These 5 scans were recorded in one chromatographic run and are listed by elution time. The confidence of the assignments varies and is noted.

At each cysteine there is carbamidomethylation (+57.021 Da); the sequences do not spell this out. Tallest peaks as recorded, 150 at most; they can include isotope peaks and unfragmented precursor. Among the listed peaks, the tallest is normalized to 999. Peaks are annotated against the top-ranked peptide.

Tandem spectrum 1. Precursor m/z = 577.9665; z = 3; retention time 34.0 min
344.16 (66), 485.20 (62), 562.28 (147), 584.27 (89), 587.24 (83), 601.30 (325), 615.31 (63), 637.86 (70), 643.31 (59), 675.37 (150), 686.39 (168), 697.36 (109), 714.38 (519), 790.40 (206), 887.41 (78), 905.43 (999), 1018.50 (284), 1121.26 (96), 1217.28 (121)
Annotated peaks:
562.28  y5
675.37  y6 +L
790.40  y7 +D
905.43  y8 +D
1018.50  y9 +L
601.30  b6
714.38  b7 +I
887.41  y8-H2O
643.31  y12-NH3(2+)
584.27  b6-NH3
697.36  b7-NH3
686.39  a7
Top hit: VKSDGNILDDLNEATK
Reliability: strong, 90%
Other contenders: -
Mods: none | Molecular formula: C72H122N20O29 | Protein's organism: Arabidopsis thaliana

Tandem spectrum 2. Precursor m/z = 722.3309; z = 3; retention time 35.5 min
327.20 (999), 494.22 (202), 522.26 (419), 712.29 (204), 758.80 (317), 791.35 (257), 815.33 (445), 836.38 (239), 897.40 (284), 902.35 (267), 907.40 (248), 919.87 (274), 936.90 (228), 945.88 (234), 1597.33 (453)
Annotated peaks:
522.26  y4
919.87  y17(2+)
327.20  b3 +VLN
836.38  b8
907.40  b9 +A
791.35  y7-H2O
Top hit: VLNLEEGGAFTNSSAEDM[+15.9949]LK + an aluminium ion in place of three protons (+23.958 Da) (site open)
Reliability: weak, 40%
Other contenders: -

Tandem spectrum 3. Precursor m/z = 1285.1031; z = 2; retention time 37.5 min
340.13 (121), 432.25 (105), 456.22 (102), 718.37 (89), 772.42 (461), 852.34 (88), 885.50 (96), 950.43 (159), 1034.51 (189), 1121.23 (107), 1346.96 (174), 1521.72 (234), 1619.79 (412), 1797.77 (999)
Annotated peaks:
432.25  y4
772.42  y8
885.50  y9 +I
1619.79  y15
340.13  b4
950.43  b9
1797.77  b16
Top hit: N[-17.0265]NAGYPHNVVFDEDEIPSGVDVAK
Reliability: very weak, 20%
Other contenders: NN[-17.0265]AGYPHNVVFDEDEIPSGVDVAK, very weak, 20%

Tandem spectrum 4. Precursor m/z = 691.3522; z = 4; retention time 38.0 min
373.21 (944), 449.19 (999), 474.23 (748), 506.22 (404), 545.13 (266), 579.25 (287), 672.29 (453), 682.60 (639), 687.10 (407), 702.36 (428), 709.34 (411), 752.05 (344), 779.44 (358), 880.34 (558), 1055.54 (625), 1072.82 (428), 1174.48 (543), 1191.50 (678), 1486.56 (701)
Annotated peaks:
672.29  y5
1191.50  y9
709.34  y11(2+) +LI
449.19  y7-NH3(2+)
506.22  y8-NH3(2+)
1174.48  y9-NH3
474.23  b4-H2O
702.36  b6-H2O
687.10  p-NH3(4+)
Top hit: QTYVLDKNGVVQLIYNNQFQPEK with an aluminium ion in place of three protons (+23.958 Da) (unlocalised)
Reliability: weak, 40%
Other contenders: -

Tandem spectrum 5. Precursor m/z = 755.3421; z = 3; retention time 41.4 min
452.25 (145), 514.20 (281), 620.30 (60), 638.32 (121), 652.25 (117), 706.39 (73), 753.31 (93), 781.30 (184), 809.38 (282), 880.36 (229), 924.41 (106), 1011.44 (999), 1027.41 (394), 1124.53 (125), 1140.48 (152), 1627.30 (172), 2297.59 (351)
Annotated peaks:
452.25  y4
638.32  y6 +GE
809.38  y8 +GN
924.41  y9 +D
1011.44  y10 +S
1124.53  y11 +L
652.25  b6
781.30  b7 +E
880.36  b8 +V
1027.41  b9 +M[+15.9949]
1140.48  b10 +L
620.30  y6-H2O
Top hit: DLGINDEVM[+15.9949]LLSDGNGEFTGK with an aluminium ion in place of three protons (+23.958 Da); the site is not settled
Reliability: strong, 90%
Other contenders: -
Protein's organism: Arabidopsis thaliana

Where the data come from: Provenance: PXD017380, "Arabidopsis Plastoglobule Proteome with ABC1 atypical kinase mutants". The sample material stems from Arabidopsis thaliana. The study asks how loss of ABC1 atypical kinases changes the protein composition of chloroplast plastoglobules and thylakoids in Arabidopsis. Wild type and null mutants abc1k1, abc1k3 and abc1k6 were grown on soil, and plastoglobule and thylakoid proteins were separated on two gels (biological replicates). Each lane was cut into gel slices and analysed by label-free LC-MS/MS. Sample details: strain: Col-0; time: 2.5 weeks growth; medium: soil, 16 hour photoperiod. Proteins were digested with trypsin. Which instrument? Q Exactive.